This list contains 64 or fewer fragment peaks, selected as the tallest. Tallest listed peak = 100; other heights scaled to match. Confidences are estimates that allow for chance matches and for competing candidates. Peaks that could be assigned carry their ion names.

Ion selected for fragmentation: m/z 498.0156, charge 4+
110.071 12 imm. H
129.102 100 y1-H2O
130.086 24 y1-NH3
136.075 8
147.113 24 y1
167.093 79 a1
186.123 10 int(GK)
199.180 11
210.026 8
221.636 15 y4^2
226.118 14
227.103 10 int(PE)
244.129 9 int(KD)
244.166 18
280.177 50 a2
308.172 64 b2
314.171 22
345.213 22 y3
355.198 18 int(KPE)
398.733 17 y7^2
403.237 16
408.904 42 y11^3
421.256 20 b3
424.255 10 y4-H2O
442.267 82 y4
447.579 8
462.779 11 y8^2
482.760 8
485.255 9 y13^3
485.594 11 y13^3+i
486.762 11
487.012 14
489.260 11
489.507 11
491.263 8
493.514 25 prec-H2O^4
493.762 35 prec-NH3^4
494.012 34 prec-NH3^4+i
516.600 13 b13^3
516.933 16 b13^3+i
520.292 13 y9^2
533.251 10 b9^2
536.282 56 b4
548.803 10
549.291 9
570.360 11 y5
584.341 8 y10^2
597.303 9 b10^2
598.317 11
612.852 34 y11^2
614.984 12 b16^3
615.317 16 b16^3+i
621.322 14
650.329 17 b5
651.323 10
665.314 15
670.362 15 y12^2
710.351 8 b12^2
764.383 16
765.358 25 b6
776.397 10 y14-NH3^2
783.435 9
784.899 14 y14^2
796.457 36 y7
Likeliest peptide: H(+57.02)LLDNDGKDKPEKPPTK
Match probability: 0.60
Also possible: (+57.02)-HLLDNDGKDKPEKPPTK (prob. 0.10)
The fragments leave the site open.

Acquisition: Species: Mus musculus. Experimental condition: material: keratinocytes; genotype: Cre-inducible TurboID-MAP3K1 transgenic. Proteolysis was carried out with trypsin. Data were collected with HCD fragmentation on Orbitrap Eclipse.